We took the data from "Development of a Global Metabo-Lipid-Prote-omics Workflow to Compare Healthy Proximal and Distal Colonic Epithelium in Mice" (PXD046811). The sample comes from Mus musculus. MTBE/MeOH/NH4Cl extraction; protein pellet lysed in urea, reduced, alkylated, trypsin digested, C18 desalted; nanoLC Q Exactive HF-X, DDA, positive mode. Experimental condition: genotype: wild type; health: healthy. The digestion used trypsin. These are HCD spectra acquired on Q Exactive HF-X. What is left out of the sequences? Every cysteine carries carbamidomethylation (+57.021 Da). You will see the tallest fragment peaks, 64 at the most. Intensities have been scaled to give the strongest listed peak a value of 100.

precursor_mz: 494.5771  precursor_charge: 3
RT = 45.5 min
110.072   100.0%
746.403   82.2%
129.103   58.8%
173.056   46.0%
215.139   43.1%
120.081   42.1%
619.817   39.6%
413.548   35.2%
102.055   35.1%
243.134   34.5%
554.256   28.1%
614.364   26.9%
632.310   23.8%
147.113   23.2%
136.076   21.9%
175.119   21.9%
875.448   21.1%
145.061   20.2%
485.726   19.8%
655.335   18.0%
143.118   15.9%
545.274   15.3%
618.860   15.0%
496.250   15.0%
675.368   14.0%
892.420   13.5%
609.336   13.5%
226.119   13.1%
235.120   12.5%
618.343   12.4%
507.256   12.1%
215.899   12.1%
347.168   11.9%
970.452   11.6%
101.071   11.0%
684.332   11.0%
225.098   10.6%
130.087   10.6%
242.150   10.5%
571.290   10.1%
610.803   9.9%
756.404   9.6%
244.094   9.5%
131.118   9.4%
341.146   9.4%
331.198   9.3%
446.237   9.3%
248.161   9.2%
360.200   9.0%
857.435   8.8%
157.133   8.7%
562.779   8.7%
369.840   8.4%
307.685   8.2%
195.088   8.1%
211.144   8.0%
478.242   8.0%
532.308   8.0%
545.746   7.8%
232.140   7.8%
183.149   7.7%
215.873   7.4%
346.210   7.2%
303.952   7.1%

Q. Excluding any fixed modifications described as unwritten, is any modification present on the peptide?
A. Yes (carbamylation on the N-terminus).

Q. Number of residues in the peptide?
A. It has 12 residues.

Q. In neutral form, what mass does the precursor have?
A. That works out to 1480.709 Da: (m/z − 1.00728) × 3.

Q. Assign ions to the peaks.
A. 110.072 is immonium H | 129.103 is y1-H2O | 173.056 is b1 | 120.081 is immonium F | 619.817 is y10++ | 413.548 is y10+++ | 102.055 is immonium E | 614.364 is y5 | 147.113 is y1 | 145.061 is a1 | 655.335 is y11++ | 507.256 is y8++ | 101.071 is immonium Q | 130.087 is y1-NH3 | 571.290 is y9++ | 244.094 is b2 | 341.146 is b3 | 562.779 is y9-NH3++ | 307.685 is y5++

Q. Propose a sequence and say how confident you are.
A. [+43.0058]-EAPQDFHPDRVK [fairly high, 90%]